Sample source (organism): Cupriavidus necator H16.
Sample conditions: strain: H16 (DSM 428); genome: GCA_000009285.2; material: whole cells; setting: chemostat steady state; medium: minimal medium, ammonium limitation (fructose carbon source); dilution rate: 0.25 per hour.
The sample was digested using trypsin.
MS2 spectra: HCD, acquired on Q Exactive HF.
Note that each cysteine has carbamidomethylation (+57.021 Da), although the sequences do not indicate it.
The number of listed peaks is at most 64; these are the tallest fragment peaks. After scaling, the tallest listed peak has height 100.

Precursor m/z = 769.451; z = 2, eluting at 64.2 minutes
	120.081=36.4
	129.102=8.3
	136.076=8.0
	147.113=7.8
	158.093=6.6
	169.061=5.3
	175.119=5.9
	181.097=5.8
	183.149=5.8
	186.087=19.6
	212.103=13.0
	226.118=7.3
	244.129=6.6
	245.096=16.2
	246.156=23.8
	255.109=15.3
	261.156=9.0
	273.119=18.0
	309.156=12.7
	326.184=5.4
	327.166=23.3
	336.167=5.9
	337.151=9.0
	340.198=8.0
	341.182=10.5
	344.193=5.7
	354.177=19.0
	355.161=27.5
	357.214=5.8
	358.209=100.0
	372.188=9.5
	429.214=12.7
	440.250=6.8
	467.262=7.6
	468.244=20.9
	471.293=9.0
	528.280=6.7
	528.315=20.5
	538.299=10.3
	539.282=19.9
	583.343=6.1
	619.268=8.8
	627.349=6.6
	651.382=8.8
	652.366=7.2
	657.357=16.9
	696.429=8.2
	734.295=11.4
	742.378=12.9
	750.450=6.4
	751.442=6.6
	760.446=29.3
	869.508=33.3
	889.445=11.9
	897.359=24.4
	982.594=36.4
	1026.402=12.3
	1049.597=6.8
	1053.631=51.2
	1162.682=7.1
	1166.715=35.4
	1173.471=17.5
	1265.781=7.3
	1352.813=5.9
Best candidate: QGSVLALVLEGLPNK, 99%
Modifications: none
Chemical formula: C69H120N18O21
Bonds covered: 12 of 14
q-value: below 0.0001
Source protein: Response regulator transcription factor (H16_A3043, Q0K7A3)
Protein positions: 162-176
Organism: Cupriavidus necator
Measured neutral mass: 1536.887 Da
Residues the ladder does not order: Q1-G2, V8-L9
Labelled peaks:
147.113,y(1)
261.156,y(2)
358.209,y(3)
471.293,y(4)
528.315,y(5)
657.357,y(6)
869.508,y(8)
982.594,y(9)
1053.631,y(10)
1166.715,y(11)
1265.781,y(12)
1352.813,y(13)
186.087,b(2)
273.119,b(3)
372.188,b(4)
129.102,y(1)-18
244.129,y(2)-17
340.198,y(3)-18
341.182,y(3)-17
169.061,b(2)-17
255.109,b(3)-18
354.177,b(4)-18
355.161,b(4)-17
467.262,b(5)-18
468.244,b(5)-17
538.299,b(6)-18
539.282,b(6)-17
651.382,b(7)-18
652.366,b(7)-17
750.450,b(8)-18
751.442,b(8)-17
1049.597,b(11)-18
1162.682,b(12)-18
158.093,a(2)
344.193,a(4)
760.446,precursor-18^2
212.103,int PN
357.214,int GSVL